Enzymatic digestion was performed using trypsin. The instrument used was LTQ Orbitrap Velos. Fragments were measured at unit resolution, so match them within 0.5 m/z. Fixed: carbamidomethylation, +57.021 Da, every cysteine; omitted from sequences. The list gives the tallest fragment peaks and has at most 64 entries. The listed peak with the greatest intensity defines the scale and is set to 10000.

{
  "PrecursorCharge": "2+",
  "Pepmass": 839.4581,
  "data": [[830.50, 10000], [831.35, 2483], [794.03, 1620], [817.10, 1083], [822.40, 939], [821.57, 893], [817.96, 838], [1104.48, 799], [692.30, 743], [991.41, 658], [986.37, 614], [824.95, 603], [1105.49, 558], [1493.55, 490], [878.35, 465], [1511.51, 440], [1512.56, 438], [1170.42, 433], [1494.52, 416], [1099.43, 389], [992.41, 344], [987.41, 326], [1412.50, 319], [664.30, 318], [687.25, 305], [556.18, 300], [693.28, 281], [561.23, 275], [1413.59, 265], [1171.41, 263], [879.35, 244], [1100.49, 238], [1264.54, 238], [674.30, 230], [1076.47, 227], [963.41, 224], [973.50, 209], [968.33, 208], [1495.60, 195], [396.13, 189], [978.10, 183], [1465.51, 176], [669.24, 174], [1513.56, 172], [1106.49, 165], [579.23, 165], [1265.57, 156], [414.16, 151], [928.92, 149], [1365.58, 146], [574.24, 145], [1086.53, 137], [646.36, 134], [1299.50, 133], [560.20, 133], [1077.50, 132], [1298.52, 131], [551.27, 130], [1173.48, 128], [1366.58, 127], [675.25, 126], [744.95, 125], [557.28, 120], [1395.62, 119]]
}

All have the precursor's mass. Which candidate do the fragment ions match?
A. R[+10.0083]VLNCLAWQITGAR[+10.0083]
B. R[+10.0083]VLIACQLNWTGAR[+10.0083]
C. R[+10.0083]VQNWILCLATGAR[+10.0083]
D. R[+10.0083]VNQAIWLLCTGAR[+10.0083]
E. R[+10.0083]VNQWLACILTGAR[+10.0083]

Candidate D.

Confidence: near certain
Assignments:
precursor-H2O++	830.50
b_9	1104.48
b_6	692.30
b_8	991.41
y_8	986.37
b_9 isotope	1105.49
b_7	878.35
y_13	1511.51
y_13 isotope	1512.56
y_10	1170.42
y_9	1099.43
b_8 isotope	992.41
y_8 isotope	987.41
y_12	1412.50
a_6	664.30
y_6	687.25
y_5-H2O	556.18
b_6 isotope	693.28
b_5-H2O	561.23
y_12 isotope	1413.59
y_10 isotope	1171.41
b_7 isotope	879.35
y_9 isotope	1100.49
b_10	1264.54
b_6-H2O	674.30
a_9	1076.47
a_8	963.41
b_8-H2O	973.50
y_8-H2O	968.33
b_10 isotope	1265.57
b_11	1365.58
b_9-H2O	1086.53
b_11 isotope	1366.58
y_5-H2O isotope	557.28